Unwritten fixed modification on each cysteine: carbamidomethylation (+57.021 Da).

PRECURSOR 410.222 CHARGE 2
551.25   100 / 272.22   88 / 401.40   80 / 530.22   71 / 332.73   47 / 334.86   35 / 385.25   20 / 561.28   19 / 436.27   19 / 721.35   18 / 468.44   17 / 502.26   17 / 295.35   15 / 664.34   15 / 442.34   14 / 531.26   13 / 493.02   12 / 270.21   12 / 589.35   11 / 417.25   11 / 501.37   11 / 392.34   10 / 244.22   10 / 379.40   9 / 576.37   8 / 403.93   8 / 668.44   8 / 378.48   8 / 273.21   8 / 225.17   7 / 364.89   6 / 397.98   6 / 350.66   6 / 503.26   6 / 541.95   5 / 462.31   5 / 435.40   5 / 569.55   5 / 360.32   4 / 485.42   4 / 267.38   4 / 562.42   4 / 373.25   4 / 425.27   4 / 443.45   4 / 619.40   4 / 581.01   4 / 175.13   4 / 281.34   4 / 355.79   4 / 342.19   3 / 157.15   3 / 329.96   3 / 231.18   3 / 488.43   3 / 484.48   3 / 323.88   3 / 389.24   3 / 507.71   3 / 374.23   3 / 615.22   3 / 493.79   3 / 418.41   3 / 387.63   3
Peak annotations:
y1 +R	175.13
y2 +P	272.22
y3 +L	385.25
y4 +G	442.34
y5 +F	589.35
y5 2+	295.35
b2 +ET	231.18
y1-H2O	157.15
y4-NH3	425.27
b3-H2O	360.32
b4-H2O	417.25
b5-H2O	530.22
p-H2O 2+	401.40
b4-H2O M+1	418.41
y4 M+1	443.45
b5-H2O M+1	531.26
Peptide call: ETFGLPR - 95%
Theoretical neutral mass: 818.4287 Da
Explained intensity: 41%

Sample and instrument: The origin of the sample is Magallana gigas. Peptides were generated by digestion with trypsin. Fragment tolerance: 0.5 m/z.